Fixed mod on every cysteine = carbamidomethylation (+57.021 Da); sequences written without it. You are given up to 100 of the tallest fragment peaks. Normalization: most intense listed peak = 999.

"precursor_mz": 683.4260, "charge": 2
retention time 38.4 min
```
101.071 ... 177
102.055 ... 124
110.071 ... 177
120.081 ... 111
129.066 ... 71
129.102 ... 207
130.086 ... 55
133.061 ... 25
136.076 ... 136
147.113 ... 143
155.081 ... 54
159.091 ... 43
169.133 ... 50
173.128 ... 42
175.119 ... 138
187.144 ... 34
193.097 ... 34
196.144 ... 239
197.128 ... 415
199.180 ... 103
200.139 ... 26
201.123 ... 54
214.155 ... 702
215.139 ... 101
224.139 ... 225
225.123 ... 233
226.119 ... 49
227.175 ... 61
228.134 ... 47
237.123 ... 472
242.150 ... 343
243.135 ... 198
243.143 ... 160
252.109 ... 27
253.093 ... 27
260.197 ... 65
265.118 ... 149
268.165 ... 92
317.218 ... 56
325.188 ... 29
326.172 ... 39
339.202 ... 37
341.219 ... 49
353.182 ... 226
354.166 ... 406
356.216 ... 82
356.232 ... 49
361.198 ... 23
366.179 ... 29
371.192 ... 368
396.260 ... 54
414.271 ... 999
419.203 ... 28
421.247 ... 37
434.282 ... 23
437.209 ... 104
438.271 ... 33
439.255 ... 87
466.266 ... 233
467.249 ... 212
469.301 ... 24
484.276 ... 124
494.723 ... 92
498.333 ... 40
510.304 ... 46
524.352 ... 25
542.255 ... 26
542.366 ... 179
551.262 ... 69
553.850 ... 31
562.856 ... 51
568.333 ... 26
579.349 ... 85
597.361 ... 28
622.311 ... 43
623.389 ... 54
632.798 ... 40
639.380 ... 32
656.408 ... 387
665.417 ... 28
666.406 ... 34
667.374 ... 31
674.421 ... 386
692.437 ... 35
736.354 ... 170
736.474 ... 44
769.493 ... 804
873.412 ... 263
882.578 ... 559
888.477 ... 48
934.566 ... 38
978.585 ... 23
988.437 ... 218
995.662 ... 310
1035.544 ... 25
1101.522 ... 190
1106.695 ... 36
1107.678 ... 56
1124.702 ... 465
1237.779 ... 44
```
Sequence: QLELILNKPGLK [99%]
Mods: none
Formula: C63H112N16O17
Calculated monoisotopic mass: 1364.8391 Da
Precursor mass error: -1.2 ppm
Share of listed intensity explained: 69%
Bond coverage: 11 of 11
Protein match: Aldo-keto reductase family 1 member D1 (AKR1D1, P51857)
Residues whose order the peaks leave open: none
Ion assignments: 101.071 a1+, 102.055 E immonium, 129.102 y1-H2O+, 130.086 y1-NH3+, 147.113 y1+, 155.081 internal-PG, 199.180 internal-LI-CO, 200.139 internal-LN-CO, 214.155 a2+, 215.139 internal-LE-CO, 224.139 b2-H2O+, 225.123 b2-NH3+, 227.175 internal-LI, 228.134 internal-LN, 242.150 b2+, 243.135 internal-LE, 243.143 internal-NK, 260.197 y2+, 268.165 internal-PGL, 317.218 y3+, 341.219 internal-ILN, 353.182 b3-H2O+, 354.166 b3-NH3+, 356.216 internal-LEL, 371.192 b3+, 396.260 y4-H2O+, 414.271 y4+, 466.266 b4-H2O+, 467.249 b4-NH3+, 469.301 internal-LELI, 484.276 b4+, 498.333 y9++, 542.366 y5+, 553.850 y10-H2O++, 562.856 y10++, 579.349 b5-H2O+, 597.361 b5+, 639.380 y6-NH3+, 656.408 y6+, 674.421 p-H2O++, 692.437 b6-H2O+, 769.493 y7+, 882.578 y8+, 934.566 b8-H2O+, 995.662 y9+, 1106.695 y10-H2O+, 1107.678 y10-NH3+, 1124.702 y10+, 1237.779 y11+

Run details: Sample: Homo sapiens. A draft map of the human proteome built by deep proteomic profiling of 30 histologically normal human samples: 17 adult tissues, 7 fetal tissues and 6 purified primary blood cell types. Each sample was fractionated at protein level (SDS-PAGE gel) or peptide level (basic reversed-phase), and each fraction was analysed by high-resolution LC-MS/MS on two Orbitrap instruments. Experimental condition: clinical group: histologically normal; time: adult; material: liver; extract: SDS-PAGE gel protein fractionation; method: gel fractionation, LTQ Orbitrap Velos; fraction: 15. Peptides were generated by digestion with trypsin. Fragmented using HCD.